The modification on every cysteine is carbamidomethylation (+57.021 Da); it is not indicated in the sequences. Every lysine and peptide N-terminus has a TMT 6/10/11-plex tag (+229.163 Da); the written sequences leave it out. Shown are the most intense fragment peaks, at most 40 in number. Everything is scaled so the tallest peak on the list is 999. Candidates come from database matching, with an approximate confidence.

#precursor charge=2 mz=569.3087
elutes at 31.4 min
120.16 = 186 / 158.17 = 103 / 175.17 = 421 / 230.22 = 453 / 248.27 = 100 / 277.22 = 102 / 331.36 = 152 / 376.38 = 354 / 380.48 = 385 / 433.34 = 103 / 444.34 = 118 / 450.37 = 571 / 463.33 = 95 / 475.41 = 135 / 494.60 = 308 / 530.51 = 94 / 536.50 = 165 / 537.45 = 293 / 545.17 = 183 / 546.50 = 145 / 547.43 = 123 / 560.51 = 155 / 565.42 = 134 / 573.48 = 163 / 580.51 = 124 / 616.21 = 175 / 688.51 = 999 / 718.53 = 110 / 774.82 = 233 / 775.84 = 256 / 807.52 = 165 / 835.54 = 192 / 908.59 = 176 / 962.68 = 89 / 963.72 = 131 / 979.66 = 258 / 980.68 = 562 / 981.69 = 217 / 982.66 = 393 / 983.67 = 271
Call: TLEDFQR
Posterior probability: 0.99
PTMs: only the fixed ones; Chemical formula: C47[13C]4H81N12[15N]O16; Theoretical neutral mass: 1136.6029 Da; Share of listed intensity explained: 38%; Bond coverage: 6 of 6; Observed mass: 1136.603 Da; Specificity: one end was not made by the enzyme; Residues the ladder does not order: none
Identified fragments: 175.17 is y1 +R, 450.37 is y3 +FQ, 565.42 is y4 +D, 807.52 is y6 +LE, 331.36 is b1 +T, 444.34 is b2 +L, 573.48 is b3 +E, 688.51 is b4 +D, 835.54 is b5 +F, 963.72 is b6 +Q, 158.17 is y1-NH3, 433.34 is y3-NH3, 560.51 is prec-H2O^2, 120.16 is immonium F

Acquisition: Source species: Homo sapiens. Digestion: trypsin. The fragmentation method was HCD, and the measurements were made on Orbitrap Fusion. Fragment m/z values are accurate only to about 0.5.